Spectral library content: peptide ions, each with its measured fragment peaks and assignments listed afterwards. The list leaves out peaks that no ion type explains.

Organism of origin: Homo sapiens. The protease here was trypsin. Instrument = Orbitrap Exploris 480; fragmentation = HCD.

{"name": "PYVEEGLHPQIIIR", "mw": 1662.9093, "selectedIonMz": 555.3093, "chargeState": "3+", "ions": {"136.076": [374, "Y immonium"], "175.119": [173, "y1+"], "233.128": [750, "a2+"], "261.123": [418, "b2+"], "288.203": [452, "y2+"], "360.191": [104, "b3+"], "370.244": [166, "y6++"], "438.774": [120, "y7++"], "523.826": [124, "y9++"], "652.869": [221, "y11++"], "653.370": [250, "y11++ 13C"], "702.406": [1000, "y12++"], "739.484": [715, "y6+"], "783.937": [634, "y13++"], "876.538": [172, "y7+"]}}
Conf.: very high